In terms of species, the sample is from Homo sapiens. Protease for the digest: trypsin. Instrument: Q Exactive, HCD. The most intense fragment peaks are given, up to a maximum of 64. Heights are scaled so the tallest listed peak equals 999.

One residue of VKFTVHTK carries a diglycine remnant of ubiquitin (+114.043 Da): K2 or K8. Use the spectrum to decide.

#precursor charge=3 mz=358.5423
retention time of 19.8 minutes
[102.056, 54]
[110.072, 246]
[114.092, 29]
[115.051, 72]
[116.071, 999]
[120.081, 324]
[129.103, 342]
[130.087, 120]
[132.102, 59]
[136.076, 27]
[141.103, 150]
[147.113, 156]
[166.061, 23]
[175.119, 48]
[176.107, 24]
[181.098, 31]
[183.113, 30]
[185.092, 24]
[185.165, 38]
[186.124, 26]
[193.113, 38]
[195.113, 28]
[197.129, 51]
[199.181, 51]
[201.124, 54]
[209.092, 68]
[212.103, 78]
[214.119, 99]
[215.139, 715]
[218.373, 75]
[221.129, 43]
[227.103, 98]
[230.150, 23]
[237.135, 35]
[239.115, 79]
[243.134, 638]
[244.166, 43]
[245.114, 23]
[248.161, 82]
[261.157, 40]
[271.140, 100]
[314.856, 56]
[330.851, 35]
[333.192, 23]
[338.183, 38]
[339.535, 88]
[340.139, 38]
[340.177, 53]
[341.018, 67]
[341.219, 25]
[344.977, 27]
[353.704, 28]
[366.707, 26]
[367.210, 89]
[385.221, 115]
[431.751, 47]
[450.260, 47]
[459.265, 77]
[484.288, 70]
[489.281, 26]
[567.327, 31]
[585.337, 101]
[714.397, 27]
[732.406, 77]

On the basis of y1 at 147.113, y3 at 385.221 and y5 at 585.337, the site that fits is K2, not K8. VK[+114.0429]FTVHTK, modified at K2.

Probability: 99%
Ion assignments: 147.11 y1 | 248.16 y2 | 385.22 y3 | 193.11 y3^2 | 484.29 y4 | 585.34 y5 | 732.41 y6 | 366.71 y6^2 | 489.28 b3 | 129.10 y1-H2O | 130.09 y1-NH3 | 230.15 y2-H2O | 116.07 y2-NH3^2 | 367.21 y3-H2O | 567.33 y5-H2O | 714.40 y6-H2O | 338.18 internal-TVH | 110.07 imm(H) | 120.08 imm(F)